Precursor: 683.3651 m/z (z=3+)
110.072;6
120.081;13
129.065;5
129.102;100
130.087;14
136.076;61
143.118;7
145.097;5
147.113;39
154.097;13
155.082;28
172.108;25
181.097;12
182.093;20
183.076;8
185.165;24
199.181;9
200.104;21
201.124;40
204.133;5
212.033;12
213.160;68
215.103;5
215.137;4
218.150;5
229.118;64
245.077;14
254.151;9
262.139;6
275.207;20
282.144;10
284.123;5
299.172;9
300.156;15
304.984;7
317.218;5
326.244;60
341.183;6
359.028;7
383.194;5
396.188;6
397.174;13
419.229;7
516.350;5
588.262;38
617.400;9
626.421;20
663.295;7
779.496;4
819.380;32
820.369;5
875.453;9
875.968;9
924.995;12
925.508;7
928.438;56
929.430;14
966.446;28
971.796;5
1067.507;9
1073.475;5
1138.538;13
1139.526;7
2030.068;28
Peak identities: {"147.113": "y1", "275.207": "y2", "516.350": "y5", "617.400": "y6", "875.453": "y15²⁺", "924.995": "y16²⁺", "200.104": "b2", "299.172": "b3", "129.102": "y1-H2O", "130.087": "y1-NH3", "182.093": "b2-H2O", "183.076": "b2-NH3", "282.144": "b3-NH3", "396.188": "b4-H2O", "397.174": "b4-NH3", "172.108": "a2", "136.076": "imm. Y"}
Possible sequences:
1) QAVDEVLRNDQYTAGIKK (probable, 90%)
Modified residues: none
Elemental formula: C88H146N26O30
Monoisotopic mass: 2047.0698 Da
Precursor mass error: +1.8 ppm
Share of listed intensity explained: 34%
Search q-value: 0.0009
From protein: Uncharacterized UDP-glucosyltransferase YdhE (ydhE, O05496)
Organism: Bacillus subtilis
Neutral mass: 2047.073 Da

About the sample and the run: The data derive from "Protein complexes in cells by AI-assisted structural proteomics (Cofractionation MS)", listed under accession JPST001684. The sample material stems from Bacillus subtilis subsp. subtilis str. 168. Conditions of this sample: strain: 168. Enzymatic digestion was performed using trypsin. Run on Q Exactive.